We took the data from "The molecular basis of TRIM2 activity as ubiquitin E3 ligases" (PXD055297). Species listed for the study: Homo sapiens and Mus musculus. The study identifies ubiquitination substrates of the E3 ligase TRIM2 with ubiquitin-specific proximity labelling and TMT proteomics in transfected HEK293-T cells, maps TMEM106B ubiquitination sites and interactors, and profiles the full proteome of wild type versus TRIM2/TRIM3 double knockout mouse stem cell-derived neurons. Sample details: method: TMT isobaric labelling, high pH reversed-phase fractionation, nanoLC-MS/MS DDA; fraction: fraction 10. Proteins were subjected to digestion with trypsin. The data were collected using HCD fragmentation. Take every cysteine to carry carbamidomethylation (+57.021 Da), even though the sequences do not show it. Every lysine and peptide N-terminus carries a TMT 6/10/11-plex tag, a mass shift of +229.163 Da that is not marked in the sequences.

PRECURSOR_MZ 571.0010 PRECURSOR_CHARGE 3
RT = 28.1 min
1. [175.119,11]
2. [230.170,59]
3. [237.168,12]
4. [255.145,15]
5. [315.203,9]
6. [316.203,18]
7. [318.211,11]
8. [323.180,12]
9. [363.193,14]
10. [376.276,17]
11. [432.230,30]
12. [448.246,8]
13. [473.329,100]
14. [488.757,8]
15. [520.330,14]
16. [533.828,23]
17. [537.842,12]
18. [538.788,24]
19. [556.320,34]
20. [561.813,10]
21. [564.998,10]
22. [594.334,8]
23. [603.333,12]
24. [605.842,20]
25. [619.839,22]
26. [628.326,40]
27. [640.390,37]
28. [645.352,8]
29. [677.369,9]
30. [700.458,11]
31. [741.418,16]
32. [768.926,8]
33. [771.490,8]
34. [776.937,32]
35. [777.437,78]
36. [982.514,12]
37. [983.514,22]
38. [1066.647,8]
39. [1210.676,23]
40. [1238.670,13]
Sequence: SN(deam)GRPPTAGAVPK (confidence 99%)
Modifications: deamidation on N2 | Chemical formula: C69[13C]8H129N19[15N]2O22 | Error: -1.1 ppm | Explained intensity: 53% | Backbone bonds with an ion: 6 of 12 | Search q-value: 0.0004 | Protein's organism: Mus musculus | Observed mass: 1709.981 Da | Order taken from the database: S1-N2, G3-R4, P5-T7, G9-V11
Ions assigned: intact tag at 230.170; y2²⁺ at 237.168; b4²⁺ at 323.180; b5-NH3²⁺ at 363.193; y1 at 376.276; b2 at 432.230; y2 at 473.329; y9²⁺ at 533.828; precursor-H2O³⁺ at 564.998; b11²⁺ at 619.839; b4-NH3 at 628.326; y11²⁺ at 640.390; b4 at 645.352; y5 at 700.458; y6 at 771.490; y9 at 1066.647; a11 at 1210.676; b11 at 1238.670